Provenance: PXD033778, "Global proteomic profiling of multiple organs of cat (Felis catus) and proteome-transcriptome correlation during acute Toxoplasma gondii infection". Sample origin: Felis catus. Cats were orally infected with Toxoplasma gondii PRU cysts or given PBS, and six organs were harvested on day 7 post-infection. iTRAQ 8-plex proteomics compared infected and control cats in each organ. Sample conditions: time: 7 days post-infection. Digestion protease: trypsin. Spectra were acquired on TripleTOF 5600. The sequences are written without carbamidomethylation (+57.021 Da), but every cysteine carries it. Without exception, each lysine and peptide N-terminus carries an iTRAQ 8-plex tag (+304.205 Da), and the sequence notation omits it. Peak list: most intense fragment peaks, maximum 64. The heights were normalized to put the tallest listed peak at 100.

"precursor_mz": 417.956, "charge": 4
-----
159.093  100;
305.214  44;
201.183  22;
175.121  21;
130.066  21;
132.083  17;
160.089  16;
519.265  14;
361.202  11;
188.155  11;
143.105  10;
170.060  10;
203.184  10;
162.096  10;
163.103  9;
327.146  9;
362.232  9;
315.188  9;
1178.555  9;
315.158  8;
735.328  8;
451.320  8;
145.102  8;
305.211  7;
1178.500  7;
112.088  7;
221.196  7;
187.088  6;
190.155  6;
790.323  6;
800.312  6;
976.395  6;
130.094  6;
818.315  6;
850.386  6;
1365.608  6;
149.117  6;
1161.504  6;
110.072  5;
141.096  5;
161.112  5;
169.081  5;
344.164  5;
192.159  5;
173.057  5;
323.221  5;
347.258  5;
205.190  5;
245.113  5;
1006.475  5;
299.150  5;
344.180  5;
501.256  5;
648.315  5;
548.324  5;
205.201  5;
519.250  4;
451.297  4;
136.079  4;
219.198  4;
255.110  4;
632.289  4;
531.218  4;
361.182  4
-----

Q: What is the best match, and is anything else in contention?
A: WGDRDSEGTWR
Confidence: 0.99

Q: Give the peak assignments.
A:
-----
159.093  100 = Imm-W;
305.214  44 = tag ion;
201.183  22 = unassigned;
175.121  21 = y1;
130.066  21 = unassigned;
132.083  17 = unassigned;
160.089  16 = unassigned;
519.265  14 = y4;
361.202  11 = y2;
188.155  11 = unassigned;
143.105  10 = unassigned;
170.060  10 = unassigned;
203.184  10 = unassigned;
162.096  10 = unassigned;
163.103  9 = unassigned;
327.146  9 = unassigned;
362.232  9 = unassigned;
315.188  9 = unassigned;
1178.555  9 = unassigned;
315.158  8 = unassigned;
735.328  8 = y6;
451.320  8 = unassigned;
145.102  8 = unassigned;
305.211  7 = unassigned;
1178.500  7 = y10;
112.088  7 = Imm-R-NH3;
221.196  7 = unassigned;
187.088  6 = unassigned;
190.155  6 = unassigned;
790.323  6 = unassigned;
800.312  6 = unassigned;
976.395  6 = unassigned;
130.094  6 = unassigned;
818.315  6 = unassigned;
850.386  6 = y7;
1365.608  6 = unassigned;
149.117  6 = unassigned;
1161.504  6 = y10-NH3;
110.072  5 = unassigned;
141.096  5 = unassigned;
161.112  5 = unassigned;
169.081  5 = unassigned;
344.164  5 = unassigned;
192.159  5 = unassigned;
173.057  5 = unassigned;
323.221  5 = unassigned;
347.258  5 = unassigned;
205.190  5 = unassigned;
245.113  5 = unassigned;
1006.475  5 = y8;
299.150  5 = unassigned;
344.180  5 = y2-NH3;
501.256  5 = y4-H2O;
648.315  5 = y5;
548.324  5 = b2;
205.201  5 = unassigned;
519.250  4 = unassigned;
451.297  4 = unassigned;
136.079  4 = unassigned;
219.198  4 = unassigned;
255.110  4 = unassigned;
632.289  4 = unassigned;
531.218  4 = unassigned;
361.182  4 = unassigned
-----

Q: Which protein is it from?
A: Eukaryotic translation initiation factor 3 subunit A (EIF3A, A0ABI7WQT7), residues 890 to 900.

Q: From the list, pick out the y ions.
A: y1, y2, y4, y5, y6, y7, y8 and y10.

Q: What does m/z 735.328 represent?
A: The signal at m/z 735.328 is annotated y6: the last 6 residues (SEGTWR), charge 1+.